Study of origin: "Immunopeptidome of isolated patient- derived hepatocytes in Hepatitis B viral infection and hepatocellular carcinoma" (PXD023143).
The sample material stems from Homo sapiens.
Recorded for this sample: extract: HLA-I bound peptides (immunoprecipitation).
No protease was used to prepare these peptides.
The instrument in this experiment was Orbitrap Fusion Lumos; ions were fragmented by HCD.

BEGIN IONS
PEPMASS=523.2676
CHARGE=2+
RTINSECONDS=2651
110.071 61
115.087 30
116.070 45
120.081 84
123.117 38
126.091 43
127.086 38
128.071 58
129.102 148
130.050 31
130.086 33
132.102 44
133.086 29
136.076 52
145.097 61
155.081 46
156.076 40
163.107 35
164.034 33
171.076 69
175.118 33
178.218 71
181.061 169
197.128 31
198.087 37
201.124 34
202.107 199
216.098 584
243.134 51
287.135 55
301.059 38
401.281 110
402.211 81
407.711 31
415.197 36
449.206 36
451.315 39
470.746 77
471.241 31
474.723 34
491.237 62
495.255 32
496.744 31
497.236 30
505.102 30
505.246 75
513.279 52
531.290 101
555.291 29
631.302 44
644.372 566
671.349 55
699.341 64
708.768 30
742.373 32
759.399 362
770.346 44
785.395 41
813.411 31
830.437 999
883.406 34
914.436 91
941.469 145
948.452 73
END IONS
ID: SQADLRNEI
Probability correct: 0.99
Mods: none; Precursor error: +0.6 ppm; Intensity explained: 58%; Cleavages seen: 7 of 8; Protein: Apolipoprotein B-100 (APOB, P04114); Species: Homo sapiens
Explained peaks: 132.102 is y1; 198.087 is b2-H2O; 216.098 is b2; 243.134 is y2-H2O; 287.135 is b3; 449.206 is b8-NH3++; 470.746 is y8-H2O++; 471.241 is y8-NH3++; 497.236 is b5-H2O; 513.279 is y4-H2O; 531.290 is y4; 644.372 is y5; 671.349 is b6; 742.373 is y6-NH3; 759.399 is y6; 785.395 is b7; 813.411 is y7-NH3; 830.437 is y7; 914.436 is b8; 941.469 is y8-NH3